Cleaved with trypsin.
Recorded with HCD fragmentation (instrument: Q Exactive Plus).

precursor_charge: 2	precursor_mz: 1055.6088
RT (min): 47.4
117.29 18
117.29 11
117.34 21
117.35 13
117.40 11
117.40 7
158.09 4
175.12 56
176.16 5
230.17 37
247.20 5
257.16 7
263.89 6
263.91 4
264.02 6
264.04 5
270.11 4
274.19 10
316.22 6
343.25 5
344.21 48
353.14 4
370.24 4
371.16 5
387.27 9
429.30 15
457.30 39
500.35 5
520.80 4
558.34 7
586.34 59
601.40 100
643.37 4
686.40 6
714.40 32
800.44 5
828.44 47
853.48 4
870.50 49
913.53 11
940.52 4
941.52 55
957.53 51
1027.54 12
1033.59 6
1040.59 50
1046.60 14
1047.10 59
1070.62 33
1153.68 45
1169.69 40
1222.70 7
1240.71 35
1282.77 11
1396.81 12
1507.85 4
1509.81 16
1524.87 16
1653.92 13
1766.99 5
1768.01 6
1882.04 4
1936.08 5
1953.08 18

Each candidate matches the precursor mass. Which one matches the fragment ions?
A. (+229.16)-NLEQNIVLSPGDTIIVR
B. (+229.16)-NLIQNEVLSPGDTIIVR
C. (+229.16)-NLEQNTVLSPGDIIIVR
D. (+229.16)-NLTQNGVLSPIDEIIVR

Answer: A
The b and y ions that match come to 25 for A, 19 for B, 15 for C and 12 for D.

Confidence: confident, 99%
Annotation:
601.40	y5
586.34	b3
1047.10	p-17(2+)
175.12	y1
941.52	b6
957.53	y9
1040.59	b7
870.50	y8
344.21	b1
828.44	b5
1153.68	b8
1169.69	y11
457.30	b2
230.17	whole tag
1240.71	b9
1070.62	y10
714.40	b4
1524.87	y14
1509.81	b12
429.30	a2
1046.60	p-18(2+)
1653.92	y15
1396.81	y13
913.53	a6
1282.77	y12
274.19	y2
387.27	y3
558.34	a3
1222.70	b9-18
257.16	y2-17
1768.01	y16 iso1
686.40	a4
316.22	a1
1766.99	y16
371.16	internal PGDT
800.44	a5
500.35	y4
1936.08	b16
940.52	y9-17
853.48	y8-17
1507.85	y14-17
370.24	y3-17
270.11	internal PGD
158.09	y1-17